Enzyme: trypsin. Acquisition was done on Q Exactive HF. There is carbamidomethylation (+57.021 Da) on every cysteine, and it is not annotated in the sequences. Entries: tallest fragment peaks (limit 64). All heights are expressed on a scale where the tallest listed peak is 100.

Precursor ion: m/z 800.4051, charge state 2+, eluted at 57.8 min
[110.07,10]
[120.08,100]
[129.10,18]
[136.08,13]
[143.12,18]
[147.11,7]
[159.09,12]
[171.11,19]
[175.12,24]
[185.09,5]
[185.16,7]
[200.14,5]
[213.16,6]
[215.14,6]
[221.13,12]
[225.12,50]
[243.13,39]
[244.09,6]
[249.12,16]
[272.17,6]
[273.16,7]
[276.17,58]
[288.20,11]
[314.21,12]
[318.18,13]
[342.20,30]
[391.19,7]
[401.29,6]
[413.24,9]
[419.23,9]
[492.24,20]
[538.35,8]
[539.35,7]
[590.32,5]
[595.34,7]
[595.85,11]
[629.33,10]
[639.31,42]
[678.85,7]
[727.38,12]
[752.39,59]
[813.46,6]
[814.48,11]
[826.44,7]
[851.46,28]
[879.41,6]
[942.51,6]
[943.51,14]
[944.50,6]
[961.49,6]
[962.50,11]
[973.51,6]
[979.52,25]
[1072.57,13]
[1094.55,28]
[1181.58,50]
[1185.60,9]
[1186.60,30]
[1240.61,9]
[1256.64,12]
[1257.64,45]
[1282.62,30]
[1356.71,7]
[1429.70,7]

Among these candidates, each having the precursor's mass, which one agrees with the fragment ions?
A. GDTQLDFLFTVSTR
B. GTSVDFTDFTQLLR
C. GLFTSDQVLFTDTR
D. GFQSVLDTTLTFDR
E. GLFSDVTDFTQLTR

C = GLFTSDQVLFTDTR. The matched b and y ions number 2 for A, 3 for B, 16 for C, 2 for D and 6 for E.

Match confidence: 0.99
Peak annotations:
175.12,y1 +R
276.17,y2 +T
391.19,y3 +D
492.24,y4 +T
639.31,y5 +F
752.39,y6 +L
851.46,y7 +V
979.52,y8 +Q
1094.55,y9 +D
1181.58,y10 +S
1282.62,y11 +T
1429.70,y12 +F
171.11,b2 +GL
318.18,b3 +F
419.23,b4 +T
961.49,b9
962.50,y8-NH3
143.12,a2
185.16,internal-VL-CO
213.16,internal-VL
221.13,internal-FT-CO
244.09,internal-DQ
249.12,internal-FT
120.08,imm. F